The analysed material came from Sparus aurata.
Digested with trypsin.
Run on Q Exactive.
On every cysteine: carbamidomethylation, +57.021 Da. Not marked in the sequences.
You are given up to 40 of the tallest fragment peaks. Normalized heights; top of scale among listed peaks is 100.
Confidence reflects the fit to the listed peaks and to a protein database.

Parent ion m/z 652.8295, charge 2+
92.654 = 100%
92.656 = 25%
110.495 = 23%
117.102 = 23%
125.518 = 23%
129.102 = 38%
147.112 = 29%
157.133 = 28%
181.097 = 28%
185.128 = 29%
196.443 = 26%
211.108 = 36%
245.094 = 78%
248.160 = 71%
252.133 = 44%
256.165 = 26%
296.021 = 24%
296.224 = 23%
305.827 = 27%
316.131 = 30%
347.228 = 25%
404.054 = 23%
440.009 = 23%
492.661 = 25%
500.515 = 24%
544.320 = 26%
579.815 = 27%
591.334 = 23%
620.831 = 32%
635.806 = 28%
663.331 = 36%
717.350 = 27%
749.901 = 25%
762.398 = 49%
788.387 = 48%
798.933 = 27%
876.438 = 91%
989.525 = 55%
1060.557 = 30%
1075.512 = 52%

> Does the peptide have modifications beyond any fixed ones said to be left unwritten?
Yes, record oxidation on M1.

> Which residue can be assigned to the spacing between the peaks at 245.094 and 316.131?
Delta = 71.037; match: alanine (A) (residue mass 71.037).

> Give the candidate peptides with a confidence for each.
1. M(+15.99)PAINVNDSVTK 99%

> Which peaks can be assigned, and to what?
129.10 y1-H2O; 147.11 y1; 181.10 b2-CH4SO; 245.09 b2; 248.16 y2; 252.13 b3-CH4SO; 316.13 b3; 347.23 y3; 620.83 p-CH4SO++; 663.33 y6; 762.40 y7; 876.44 y8; 989.53 y9; 1060.56 y10

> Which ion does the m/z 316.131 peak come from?
m/z 316.131 = b3; the first 3 residues (MPA), charge 1+.

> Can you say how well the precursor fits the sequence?
By calculation the m/z is 652.8294, which means an error of +0.2 ppm.